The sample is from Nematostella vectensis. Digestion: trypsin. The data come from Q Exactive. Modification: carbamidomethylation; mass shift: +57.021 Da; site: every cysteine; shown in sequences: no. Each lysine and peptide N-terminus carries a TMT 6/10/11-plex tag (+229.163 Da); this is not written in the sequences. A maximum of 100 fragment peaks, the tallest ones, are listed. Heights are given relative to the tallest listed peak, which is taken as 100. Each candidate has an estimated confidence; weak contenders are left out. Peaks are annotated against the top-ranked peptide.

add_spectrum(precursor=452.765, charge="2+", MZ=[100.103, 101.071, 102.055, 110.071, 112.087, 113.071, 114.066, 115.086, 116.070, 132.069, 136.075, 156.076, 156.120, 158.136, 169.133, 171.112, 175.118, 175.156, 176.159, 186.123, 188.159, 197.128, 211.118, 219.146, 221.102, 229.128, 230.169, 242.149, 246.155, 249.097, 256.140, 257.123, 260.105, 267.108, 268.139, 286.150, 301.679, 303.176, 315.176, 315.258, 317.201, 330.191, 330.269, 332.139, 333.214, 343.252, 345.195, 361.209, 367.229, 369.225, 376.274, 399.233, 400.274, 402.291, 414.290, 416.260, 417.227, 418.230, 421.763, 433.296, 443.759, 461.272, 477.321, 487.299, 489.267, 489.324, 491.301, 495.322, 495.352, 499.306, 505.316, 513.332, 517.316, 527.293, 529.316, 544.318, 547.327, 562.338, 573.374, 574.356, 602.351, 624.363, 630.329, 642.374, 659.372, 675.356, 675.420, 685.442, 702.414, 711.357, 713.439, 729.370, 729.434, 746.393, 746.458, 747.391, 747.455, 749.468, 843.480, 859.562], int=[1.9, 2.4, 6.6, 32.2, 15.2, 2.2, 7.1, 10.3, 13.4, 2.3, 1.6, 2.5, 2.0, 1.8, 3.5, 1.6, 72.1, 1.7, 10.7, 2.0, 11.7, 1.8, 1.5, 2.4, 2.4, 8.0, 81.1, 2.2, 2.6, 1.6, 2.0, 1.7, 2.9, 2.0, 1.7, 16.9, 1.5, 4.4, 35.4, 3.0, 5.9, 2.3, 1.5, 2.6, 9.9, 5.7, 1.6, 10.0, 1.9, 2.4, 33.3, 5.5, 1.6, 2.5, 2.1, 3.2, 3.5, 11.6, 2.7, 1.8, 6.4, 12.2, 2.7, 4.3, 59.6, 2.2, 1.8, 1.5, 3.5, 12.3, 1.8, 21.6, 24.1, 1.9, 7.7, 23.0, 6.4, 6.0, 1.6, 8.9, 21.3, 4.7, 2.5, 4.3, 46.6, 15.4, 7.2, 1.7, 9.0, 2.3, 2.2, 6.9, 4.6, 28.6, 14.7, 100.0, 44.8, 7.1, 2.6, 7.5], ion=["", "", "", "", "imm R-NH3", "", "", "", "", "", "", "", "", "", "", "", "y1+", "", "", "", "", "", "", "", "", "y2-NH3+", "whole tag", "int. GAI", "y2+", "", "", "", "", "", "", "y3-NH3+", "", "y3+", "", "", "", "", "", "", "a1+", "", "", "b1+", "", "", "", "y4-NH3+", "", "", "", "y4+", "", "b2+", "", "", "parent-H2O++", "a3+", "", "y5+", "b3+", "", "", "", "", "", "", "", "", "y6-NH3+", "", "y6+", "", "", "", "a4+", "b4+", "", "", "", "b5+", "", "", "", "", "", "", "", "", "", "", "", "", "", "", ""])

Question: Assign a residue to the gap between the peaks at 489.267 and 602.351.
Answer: Subtraction gives 113.084, which matches the residue mass of leucine or isoleucine (L/I) (113.084).

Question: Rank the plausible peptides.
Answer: MGAIGAR
Conf.: almost certain

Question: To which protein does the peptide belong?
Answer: Anoctamin (NEMVEDRAFT_v1g30680, A7RKU9), residues 719 to 725.

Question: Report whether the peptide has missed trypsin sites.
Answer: None.

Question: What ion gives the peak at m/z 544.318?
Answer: Identity of m/z 544.318: y6+ - the last 6 residues (GAIGAR), charge 1+.

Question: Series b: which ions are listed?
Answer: b1, b2, b3, b4 and b5.